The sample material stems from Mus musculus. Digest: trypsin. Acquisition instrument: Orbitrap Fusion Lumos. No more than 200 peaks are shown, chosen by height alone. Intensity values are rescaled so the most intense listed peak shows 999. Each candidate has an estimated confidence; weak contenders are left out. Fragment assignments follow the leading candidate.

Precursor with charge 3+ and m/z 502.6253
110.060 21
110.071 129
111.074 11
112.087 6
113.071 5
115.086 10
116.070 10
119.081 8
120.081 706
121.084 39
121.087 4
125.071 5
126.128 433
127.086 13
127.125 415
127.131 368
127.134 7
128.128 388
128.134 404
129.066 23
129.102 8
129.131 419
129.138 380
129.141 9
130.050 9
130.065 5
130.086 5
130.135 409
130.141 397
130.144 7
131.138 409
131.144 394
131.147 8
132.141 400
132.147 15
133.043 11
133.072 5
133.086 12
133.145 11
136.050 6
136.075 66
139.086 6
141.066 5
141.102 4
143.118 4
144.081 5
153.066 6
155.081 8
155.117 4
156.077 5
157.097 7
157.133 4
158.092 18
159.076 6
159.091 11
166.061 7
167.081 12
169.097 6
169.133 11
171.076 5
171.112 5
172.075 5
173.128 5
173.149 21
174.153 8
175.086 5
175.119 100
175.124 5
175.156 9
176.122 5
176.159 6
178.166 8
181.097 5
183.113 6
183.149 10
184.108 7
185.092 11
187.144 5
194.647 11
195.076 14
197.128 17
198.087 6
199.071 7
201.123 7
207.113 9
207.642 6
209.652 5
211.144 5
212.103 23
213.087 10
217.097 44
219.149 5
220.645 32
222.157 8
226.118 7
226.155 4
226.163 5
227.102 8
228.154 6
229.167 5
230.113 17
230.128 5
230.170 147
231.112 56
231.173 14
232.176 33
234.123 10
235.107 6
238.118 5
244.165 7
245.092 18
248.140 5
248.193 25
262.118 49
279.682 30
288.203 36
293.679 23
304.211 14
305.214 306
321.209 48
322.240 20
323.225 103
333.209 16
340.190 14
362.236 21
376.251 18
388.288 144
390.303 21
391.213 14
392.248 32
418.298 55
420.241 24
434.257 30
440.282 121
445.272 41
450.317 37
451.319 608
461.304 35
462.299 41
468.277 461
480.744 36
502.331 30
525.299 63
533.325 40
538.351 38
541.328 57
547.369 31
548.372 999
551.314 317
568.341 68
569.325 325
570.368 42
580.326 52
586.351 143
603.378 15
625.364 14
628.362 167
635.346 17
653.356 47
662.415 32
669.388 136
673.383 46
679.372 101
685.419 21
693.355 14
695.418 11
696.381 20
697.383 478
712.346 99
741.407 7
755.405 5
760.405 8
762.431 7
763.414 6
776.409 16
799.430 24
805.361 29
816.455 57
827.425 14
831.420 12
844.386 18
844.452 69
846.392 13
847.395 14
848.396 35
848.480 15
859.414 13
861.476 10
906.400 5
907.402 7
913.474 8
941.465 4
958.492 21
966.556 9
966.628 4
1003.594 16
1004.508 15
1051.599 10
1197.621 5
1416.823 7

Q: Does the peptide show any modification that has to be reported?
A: Affirmative: a TMTpro tag on the N-terminus and a TMTpro tag on K7.

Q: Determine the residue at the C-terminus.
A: K (lysine).

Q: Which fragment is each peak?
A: {"451.32": "y1 +K[TMTpro]", "226.16": "y1++", "548.37": "y2 +P", "662.42": "y3 +N", "468.28": "b1 +[TMTpro]-Y", "569.33": "b2 +T", "697.38": "b3 +Q", "844.45": "b4 +F", "958.49": "b5 +N", "551.31": "b2-H2O", "679.37": "b3-H2O", "827.43": "b4-NH3", "941.47": "b5-NH3", "440.28": "a1", "541.33": "a2", "669.39": "a3", "816.46": "a4", "184.11": "NP-CO internal", "212.10": "NP internal", "230.11": "TQ internal", "234.12": "FN-CO internal", "262.12": "FN internal", "120.08": "immonium F", "136.08": "immonium Y", "305.21": "intact tag", "126.13": "tag reporter", "127.13": "tag reporter", "127.13": "tag reporter", "127.13": "tag reporter", "128.13": "tag reporter", "128.13": "tag reporter", "129.13": "tag reporter", "129.14": "tag reporter", "129.14": "tag reporter", "130.14": "tag reporter", "130.14": "tag reporter", "130.14": "tag reporter", "131.14": "tag reporter", "131.14": "tag reporter", "131.15": "tag reporter", "132.14": "tag reporter", "132.15": "tag reporter", "133.15": "tag reporter", "121.08": "immonium F isotope"}

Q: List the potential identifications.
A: [TMTpro]-YTQFNPK[TMTpro]
Reliability: 99%

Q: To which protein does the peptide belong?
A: Bifunctional UDP-N-acetylglucosamine 2-epimerase/N-acetylmannosamine kinase (Gne, Q91WG8), residues 434 to 440.

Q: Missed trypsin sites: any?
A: Missed sites: 0.

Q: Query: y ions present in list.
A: y1, y2 and y3.